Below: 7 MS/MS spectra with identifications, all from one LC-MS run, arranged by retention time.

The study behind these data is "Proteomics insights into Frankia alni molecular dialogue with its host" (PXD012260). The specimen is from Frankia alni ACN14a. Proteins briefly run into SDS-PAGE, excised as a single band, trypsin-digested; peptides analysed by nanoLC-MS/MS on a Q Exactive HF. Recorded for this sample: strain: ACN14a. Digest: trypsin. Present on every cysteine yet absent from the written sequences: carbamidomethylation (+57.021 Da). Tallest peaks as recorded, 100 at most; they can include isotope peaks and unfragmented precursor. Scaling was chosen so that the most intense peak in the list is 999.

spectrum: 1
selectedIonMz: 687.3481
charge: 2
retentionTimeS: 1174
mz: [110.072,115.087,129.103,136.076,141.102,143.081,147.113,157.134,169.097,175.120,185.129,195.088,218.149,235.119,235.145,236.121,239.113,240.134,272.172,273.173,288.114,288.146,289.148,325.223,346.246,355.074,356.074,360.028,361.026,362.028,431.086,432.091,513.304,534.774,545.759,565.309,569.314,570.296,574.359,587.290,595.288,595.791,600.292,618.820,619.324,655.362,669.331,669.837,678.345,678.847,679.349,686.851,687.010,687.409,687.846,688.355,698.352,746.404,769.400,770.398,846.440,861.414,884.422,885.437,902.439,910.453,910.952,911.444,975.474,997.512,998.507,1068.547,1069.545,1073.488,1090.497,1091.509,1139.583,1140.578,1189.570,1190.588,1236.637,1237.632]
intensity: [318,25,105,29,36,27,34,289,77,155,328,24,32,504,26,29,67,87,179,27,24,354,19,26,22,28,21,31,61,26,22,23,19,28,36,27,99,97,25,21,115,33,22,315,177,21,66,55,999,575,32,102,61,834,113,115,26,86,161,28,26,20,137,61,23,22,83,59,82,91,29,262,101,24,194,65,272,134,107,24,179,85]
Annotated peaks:
imm H: 110.07
int AA-CO: 115.09
int PA-CO: 141.10
int AA: 143.08
int PA: 169.10
y1: 175.12
b2: 235.12
b2 13C: 236.12
int PAA: 240.13
b3-H2O: 288.15
b3-H2O 13C: 289.15
y10 2+: 534.77
y5: 569.31
y11 2+: 570.30
b6-H2O: 587.29
b12 2+: 600.29
y12 2+: 618.82
y12 2+ 13C: 619.32
precursor-H2O 2+: 678.35
precursor-H2O 2+ 13C: 678.85
precursor-H2O 2+ 13C2: 679.35
y6: 698.35
y7: 769.40
y7 13C: 770.40
y8: 884.42
y9: 997.51
y9 13C: 998.51
y10: 1068.55
y10 13C: 1069.55
y11: 1139.58
y11 13C: 1140.58
y12: 1236.64
y12 13C: 1237.63
Putative IDs: {"HPAAIDAEHSLGR": "firm"}
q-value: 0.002; From protein: Thioredoxin domain-containing protein (FRAAL5494, Q0REI3)
Probably co-isolated: ALVDNDGDVEKAK (2+), giving y1 147.11, b2 185.13, y2 218.15, y3 346.25, y5 574.36, y7 746.40, y9 975.47, y10 1090.50, y11 1189.57

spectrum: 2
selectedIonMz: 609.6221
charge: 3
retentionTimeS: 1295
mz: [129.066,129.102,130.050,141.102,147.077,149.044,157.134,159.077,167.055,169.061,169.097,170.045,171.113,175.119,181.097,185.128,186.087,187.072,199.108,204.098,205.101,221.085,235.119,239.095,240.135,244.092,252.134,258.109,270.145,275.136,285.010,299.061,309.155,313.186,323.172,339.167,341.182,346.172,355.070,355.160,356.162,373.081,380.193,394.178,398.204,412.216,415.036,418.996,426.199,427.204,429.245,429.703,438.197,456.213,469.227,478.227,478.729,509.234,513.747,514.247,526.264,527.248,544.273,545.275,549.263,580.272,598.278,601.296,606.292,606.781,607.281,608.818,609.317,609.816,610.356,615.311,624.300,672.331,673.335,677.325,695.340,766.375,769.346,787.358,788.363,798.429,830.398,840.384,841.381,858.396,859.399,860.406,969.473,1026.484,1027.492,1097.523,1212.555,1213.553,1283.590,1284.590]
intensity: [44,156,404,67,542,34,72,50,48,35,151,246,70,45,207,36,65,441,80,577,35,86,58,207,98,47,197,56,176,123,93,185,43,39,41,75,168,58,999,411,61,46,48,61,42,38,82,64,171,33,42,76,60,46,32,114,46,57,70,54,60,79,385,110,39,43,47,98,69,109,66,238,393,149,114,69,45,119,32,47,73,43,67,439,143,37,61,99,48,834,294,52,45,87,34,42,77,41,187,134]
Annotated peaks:
y1-H2O: 129.07
y1-NH3: 130.05
int AP-CO: 141.10
y1: 147.08
int AS: 159.08
int AP: 169.10
int PT-CO: 171.11
int PT-H2O: 181.10
y2-H2O: 186.09
y2-NH3: 187.07
int PT: 199.11
y2: 204.10
y2 13C: 205.10
int APA: 240.14
int ADG: 244.09
int APT-H2O: 252.13
y3-NH3: 258.11
int APT: 270.15
y3: 275.14
b4-NH3: 341.18
y4: 346.17
int ADAP: 355.16
int ADAP 13C: 356.16
b9 2+: 394.18
int PTAAG: 398.20
b5-NH3: 412.22
int PAADA: 426.20
int PAADA 13C: 427.20
b5: 429.25
b10 2+: 429.70
b11-H2O 2+: 469.23
b11 2+: 478.23
b11 2+ 13C: 478.73
b12 2+: 513.75
b12 2+ 13C: 514.25
b6-H2O: 526.26
b6-NH3: 527.25
b6: 544.27
b6 13C: 545.28
b13 2+: 549.26
y7-NH3: 598.28
b7: 601.30
b14 2+: 606.78
b14 2+ 13C: 607.28
y7: 615.31
b8: 672.33
b8 13C: 673.34
b9-H2O: 769.35
b9: 787.36
b9 13C: 788.36
a10: 830.40
b10-H2O: 840.38
b10-H2O 13C: 841.38
b10: 858.40
b10 13C: 859.40
b10 13C2: 860.41
y11: 969.47
b12: 1026.48
b12 13C: 1027.49
b13: 1097.52
b14: 1212.56
b14 13C: 1213.55
b15: 1283.59
b15 13C: 1284.59
Putative IDs: {"KAASADGADAPAADAPTAAGQ": "firm"}
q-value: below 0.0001; From protein: Small ribosomal subunit protein bS16 (rpsP, Q0RDP2)

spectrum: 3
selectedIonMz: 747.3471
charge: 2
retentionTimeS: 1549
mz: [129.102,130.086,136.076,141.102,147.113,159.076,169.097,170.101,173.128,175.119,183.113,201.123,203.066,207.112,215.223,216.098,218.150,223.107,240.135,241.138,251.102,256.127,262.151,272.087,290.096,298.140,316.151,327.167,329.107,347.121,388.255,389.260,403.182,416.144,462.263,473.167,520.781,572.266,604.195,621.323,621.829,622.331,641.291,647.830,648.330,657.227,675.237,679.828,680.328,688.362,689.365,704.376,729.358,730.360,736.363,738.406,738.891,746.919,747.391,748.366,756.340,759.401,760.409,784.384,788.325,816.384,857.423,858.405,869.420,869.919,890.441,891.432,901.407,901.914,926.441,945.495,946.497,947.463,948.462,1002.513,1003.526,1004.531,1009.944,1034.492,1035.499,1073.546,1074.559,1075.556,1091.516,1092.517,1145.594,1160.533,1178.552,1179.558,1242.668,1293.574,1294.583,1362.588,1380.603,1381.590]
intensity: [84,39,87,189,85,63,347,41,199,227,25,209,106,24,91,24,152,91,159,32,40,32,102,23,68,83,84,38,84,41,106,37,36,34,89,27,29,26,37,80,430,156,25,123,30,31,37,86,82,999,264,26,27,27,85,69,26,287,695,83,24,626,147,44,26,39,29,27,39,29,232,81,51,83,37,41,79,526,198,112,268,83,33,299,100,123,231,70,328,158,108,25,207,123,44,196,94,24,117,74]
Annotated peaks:
int AP-CO: 141.10
int AP: 169.10
int AP 13C: 170.10
a2: 173.13
y1: 175.12
b2-H2O: 183.11
b2: 201.12
int SD: 203.07
y2: 262.15
int SDS-H2O: 272.09
int SDS: 290.10
b3-H2O: 298.14
b3: 316.15
int SDSG: 347.12
b4: 403.18
y4: 462.26
y6: 688.36
y6 13C: 689.37
y7: 759.40
y7 13C: 760.41
b9-H2O: 788.33
y8: 890.44
y9: 947.46
y9 13C: 948.46
y10: 1034.49
y10 13C: 1035.50
y11: 1091.52
y11 13C: 1092.52
y12-H2O: 1160.53
y12: 1178.55
y12 13C: 1179.56
y13: 1293.57
y13 13C: 1294.58
y14-H2O: 1362.59
y14: 1380.60
Putative IDs: {"ISDSGSGMAPETVSR": "firm"}
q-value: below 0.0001; From protein: histidine kinase (FRAAL0767, Q0RSM2)

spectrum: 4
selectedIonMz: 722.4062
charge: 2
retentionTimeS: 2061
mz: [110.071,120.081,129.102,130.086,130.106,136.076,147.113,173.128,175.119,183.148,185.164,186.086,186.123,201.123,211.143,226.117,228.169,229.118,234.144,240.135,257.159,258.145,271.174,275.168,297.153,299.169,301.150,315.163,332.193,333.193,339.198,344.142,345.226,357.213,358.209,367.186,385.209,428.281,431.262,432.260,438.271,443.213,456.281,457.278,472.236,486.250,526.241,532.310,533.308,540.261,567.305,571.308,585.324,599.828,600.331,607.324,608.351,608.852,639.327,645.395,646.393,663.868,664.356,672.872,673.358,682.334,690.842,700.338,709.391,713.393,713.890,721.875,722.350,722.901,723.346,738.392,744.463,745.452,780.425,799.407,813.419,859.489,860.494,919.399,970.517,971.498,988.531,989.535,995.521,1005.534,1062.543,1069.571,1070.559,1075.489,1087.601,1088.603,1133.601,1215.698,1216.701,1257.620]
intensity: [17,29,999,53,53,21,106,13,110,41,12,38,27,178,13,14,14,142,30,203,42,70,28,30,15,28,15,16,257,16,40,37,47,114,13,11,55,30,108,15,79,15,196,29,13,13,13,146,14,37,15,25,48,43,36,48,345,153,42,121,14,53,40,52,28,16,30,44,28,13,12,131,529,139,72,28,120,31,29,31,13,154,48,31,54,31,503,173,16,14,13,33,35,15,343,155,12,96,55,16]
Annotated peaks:
y1-H2O: 129.10
y1-NH3: 130.09
y1-H2O 13C: 130.11
y1: 147.11
int GQ: 186.09
a2: 201.12
int KV: 228.17
b2: 229.12
y2-H2O: 257.16
y2-NH3: 258.15
y2: 275.17
y3-NH3: 315.16
y3: 332.19
y3 13C: 333.19
b3: 357.21
y4: 431.26
b4-H2O: 438.27
int VEDV: 443.21
b4: 456.28
y5: 532.31
b5: 585.32
y11 2+: 608.35
y11 2+ 13C: 608.85
y6: 645.40
y6 13C: 646.39
y12-H2O 2+: 663.87
y12-NH3 2+: 664.36
y12 2+: 672.87
y7: 744.46
y8: 859.49
y8 13C: 860.49
y9-H2O: 970.52
y9-NH3: 971.50
y9: 988.53
y9 13C: 989.54
y10: 1087.60
y10 13C: 1088.60
y11: 1215.70
y11 13C: 1216.70
Putative IDs: {"VEKVEDVLTVGQK": "firm"}
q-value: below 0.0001; From protein: Polyribonucleotide nucleotidyltransferase (pnp, Q0RDT1)

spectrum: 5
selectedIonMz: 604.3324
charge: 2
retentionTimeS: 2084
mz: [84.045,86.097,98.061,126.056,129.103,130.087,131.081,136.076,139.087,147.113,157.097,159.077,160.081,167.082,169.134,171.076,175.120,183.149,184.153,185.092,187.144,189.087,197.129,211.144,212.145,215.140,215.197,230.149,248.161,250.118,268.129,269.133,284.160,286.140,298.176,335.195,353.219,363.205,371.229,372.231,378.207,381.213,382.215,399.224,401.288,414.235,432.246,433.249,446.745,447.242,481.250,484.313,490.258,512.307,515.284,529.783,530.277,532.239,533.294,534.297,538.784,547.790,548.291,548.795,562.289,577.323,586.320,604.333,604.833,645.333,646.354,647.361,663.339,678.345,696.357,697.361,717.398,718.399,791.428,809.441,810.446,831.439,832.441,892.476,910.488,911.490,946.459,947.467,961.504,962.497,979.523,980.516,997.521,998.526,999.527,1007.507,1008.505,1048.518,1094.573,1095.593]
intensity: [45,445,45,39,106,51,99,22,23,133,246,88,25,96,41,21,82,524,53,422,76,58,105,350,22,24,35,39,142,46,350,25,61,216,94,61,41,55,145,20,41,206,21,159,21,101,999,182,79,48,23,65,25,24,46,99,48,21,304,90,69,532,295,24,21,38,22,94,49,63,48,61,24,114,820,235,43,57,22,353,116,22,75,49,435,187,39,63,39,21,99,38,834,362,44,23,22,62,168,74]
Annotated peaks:
imm L/I: 86.10
y1-H2O: 129.10
y1-NH3: 130.09
imm Y: 136.08
y1: 147.11
int PS-CO: 157.10
int PS-H2O: 167.08
int ST-H2O: 171.08
a2: 183.15
a2 13C: 184.15
int PS: 185.09
int TI-CO: 187.14
int ST: 189.09
int TI-H2O: 197.13
b2: 211.14
b2 13C: 212.15
int TI: 215.14
y2-H2O: 230.15
y2: 248.16
int PST-H2O: 268.13
int PST-H2O 13C: 269.13
int PST: 286.14
b3: 298.18
y3: 335.20
a4: 371.23
a4 13C: 372.23
b4-H2O: 381.21
b4-H2O 13C: 382.22
b4: 399.22
y4-H2O: 414.24
y4: 432.25
y4 13C: 433.25
y8-H2O 2+: 446.75
y8-H2O 2+ 13C: 447.24
a5: 484.31
y9-H2O 2+: 490.26
b5: 512.31
y5-H2O: 515.28
y5: 533.29
y5 13C: 534.30
y10-H2O 2+: 538.78
y10 2+: 547.79
y10 2+ 13C: 548.29
y10 2+ 13C2: 548.80
int PSTIY: 562.29
precursor 2+: 604.33
precursor 2+ 13C: 604.83
int PSTIYT: 663.34
y6-H2O: 678.35
y6: 696.36
y6 13C: 697.36
y7-H2O: 791.43
y7: 809.44
y7 13C: 810.45
y8-H2O: 892.48
y8: 910.49
y8 13C: 911.49
y9: 997.52
y9 13C: 998.53
y9 13C2: 999.53
y10: 1094.57
Putative IDs: {"LPSTIYTPSTK": "firm"}
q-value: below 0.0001; From protein: Phosphoribosylaminoimidazole-succinocarboxamide synthase (purC, Q0RB96)

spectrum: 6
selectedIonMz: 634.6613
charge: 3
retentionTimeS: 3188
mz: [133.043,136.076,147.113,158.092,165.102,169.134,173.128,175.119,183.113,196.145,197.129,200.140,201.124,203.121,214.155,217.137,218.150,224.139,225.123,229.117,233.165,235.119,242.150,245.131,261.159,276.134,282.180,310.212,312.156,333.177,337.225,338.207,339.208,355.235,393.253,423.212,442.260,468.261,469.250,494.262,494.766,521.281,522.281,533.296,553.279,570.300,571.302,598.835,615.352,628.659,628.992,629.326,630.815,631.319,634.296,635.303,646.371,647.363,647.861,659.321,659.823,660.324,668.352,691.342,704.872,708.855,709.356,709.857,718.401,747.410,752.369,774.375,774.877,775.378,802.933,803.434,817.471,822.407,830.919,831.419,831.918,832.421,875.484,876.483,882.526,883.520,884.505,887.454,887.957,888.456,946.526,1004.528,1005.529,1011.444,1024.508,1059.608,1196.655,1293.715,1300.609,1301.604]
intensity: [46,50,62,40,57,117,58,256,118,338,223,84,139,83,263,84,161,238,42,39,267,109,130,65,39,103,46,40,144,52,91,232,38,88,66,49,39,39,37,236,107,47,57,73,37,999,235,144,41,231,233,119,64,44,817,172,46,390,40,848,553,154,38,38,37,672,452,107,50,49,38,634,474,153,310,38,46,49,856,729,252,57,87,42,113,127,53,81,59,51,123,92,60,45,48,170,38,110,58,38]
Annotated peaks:
imm Y: 136.08
y1-NH3: 158.09
y1: 175.12
a2: 214.16
int LM-CO: 217.14
b2-H2O: 224.14
b2-NH3: 225.12
b2: 242.15
int LM: 245.13
int FQ: 276.13
b3-H2O: 337.23
b3-NH3: 338.21
b3-NH3 13C: 339.21
b3: 355.24
b4-H2O: 468.26
b4-NH3: 469.25
y7 2+: 494.26
y7 2+ 13C: 494.77
y4: 521.28
precursor-H2O 3+: 628.66
precursor-H2O 3+ 13C: 628.99
precursor-H2O 3+ 13C2: 629.33
y10 2+: 630.82
y10 2+ 13C: 631.32
y11 2+: 659.32
y11 2+ 13C: 659.82
y11 2+ 13C2: 660.32
y5: 668.35
y12 2+: 708.86
y12 2+ 13C: 709.36
y12 2+ 13C2: 709.86
y13 2+: 774.38
y13 2+ 13C: 774.88
y13 2+ 13C2: 775.38
y14-NH3 2+: 822.41
y14 2+: 830.92
y14 2+ 13C: 831.42
y14 2+ 13C2: 831.92
y14 2+ 13C3: 832.42
y15 2+: 887.45
y15 2+ 13C: 887.96
y15 2+ 13C2: 888.46
y11-NH3: 1300.61
y11-NH3 13C: 1301.60
Putative IDs: {"QLLMVGGTDRYFQFAR": "firm"}
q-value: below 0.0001; From protein: Aspartate--tRNA(Asp/Asn) ligase (aspS, Q0RRF5)

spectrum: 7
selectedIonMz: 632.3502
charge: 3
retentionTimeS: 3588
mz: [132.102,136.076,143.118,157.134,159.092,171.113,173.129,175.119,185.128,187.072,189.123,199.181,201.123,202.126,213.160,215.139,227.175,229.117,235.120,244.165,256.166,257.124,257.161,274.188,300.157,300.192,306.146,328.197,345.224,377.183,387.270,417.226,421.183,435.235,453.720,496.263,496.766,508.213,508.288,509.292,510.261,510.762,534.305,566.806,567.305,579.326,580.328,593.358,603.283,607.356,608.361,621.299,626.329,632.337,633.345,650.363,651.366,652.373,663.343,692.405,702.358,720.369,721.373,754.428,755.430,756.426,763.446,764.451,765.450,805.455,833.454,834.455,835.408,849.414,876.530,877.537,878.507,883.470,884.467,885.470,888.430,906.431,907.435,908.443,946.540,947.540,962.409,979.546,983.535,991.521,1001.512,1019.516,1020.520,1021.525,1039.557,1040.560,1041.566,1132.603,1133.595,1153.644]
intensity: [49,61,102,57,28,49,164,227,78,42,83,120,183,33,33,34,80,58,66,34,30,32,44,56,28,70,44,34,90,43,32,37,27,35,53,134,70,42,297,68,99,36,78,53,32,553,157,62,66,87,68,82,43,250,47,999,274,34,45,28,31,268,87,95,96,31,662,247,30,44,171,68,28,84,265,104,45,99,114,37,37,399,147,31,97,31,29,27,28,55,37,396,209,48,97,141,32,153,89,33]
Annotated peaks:
imm Y: 136.08
int GI-CO: 143.12
int IA-CO: 157.13
int GI: 171.11
y1: 175.12
int IA: 185.13
b2: 187.07
int II-CO: 199.18
int LV: 213.16
int II: 227.18
int VE: 229.12
int PH: 235.12
int IAA: 256.17
y2-NH3: 257.16
y2: 274.19
int EGI: 300.16
int AAY: 306.15
y3-NH3: 328.20
y3: 345.22
int AAYA: 377.18
b4: 421.18
int PHSL: 435.24
b9 2+: 453.72
b5: 508.21
y4: 508.29
y4 13C: 509.29
b10 2+: 510.26
b10 2+ 13C: 510.76
int PHSLV: 534.31
b11 2+: 566.81
b11 2+ 13C: 567.31
y5: 579.33
y5 13C: 580.33
b6-H2O: 603.28
b6: 621.30
y6: 650.36
y6 13C: 651.37
y6 13C2: 652.37
int PHSLVE: 663.34
b7-H2O: 702.36
b7: 720.37
b7 13C: 721.37
y7: 763.45
y7 13C: 764.45
y7 13C2: 765.45
b8: 849.41
y8: 876.53
y8 13C: 877.54
b9-H2O: 888.43
b9: 906.43
b9 13C: 907.44
b9 13C2: 908.44
a10: 991.52
b10-H2O: 1001.51
b10: 1019.52
b10 13C: 1020.52
b10 13C2: 1021.53
b11: 1132.60
Putative IDs: {"ADPHSLVEGIIIAAYAVR": "firm"}
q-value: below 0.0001; From protein: NADH-quinone oxidoreductase subunit F (nuoF, Q0RRW3)
Probably co-isolated: SIVIAGAGAIGVEFGYVLR (3+), giving b2 201.12, b3 300.19, y3 387.27, y5 607.36, y6 754.43, y7 883.47, y9 1039.56